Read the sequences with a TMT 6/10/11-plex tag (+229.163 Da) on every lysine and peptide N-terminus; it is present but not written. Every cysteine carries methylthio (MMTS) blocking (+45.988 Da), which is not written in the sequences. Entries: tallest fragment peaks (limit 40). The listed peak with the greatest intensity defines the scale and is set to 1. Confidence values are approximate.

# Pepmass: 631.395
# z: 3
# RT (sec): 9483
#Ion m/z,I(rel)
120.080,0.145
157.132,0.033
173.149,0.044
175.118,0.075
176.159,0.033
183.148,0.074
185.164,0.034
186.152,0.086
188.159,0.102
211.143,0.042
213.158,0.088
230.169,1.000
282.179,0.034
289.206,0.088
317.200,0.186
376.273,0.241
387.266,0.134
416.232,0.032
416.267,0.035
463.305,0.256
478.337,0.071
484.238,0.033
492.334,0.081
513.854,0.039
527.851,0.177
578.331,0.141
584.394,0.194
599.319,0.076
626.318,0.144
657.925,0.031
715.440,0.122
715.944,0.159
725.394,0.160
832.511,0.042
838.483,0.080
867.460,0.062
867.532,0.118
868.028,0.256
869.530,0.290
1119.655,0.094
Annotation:
376.273 → y1 +K
463.305 → y2 +S
578.331 → y3 +D
725.394 → y4 +F
838.483 → y5 +L
1119.655 → y8 +PLA
317.200 → b1 +S
416.267 → b2 +V
387.266 → b3²⁺ +K
492.334 → b5²⁺ +PL
527.851 → b6²⁺ +A
584.394 → b7²⁺ +L
657.925 → b8²⁺ +F
715.440 → b9²⁺ +D
289.206 → a1
183.148 → internal-PL-CO
211.143 → internal-PL
282.179 → internal-PLA
120.080 → imm(F)
230.169 → intact tag
715.944 → b9²⁺ isotope
Possible identities:
* SVKPLALFDSK, high
Formula: C80[13C]12H153N16[15N]3O22 | Intensity explained: 68% | Observed mass: 1891.163 Da

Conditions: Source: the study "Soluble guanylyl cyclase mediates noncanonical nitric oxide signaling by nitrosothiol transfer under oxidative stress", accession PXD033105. The study's record names Mus musculus and Rattus norvegicus. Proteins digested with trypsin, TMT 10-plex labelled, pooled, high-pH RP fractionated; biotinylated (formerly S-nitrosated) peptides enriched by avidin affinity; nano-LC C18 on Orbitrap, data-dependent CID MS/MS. enzyme=trypsin. Acquired on Q Exactive HF.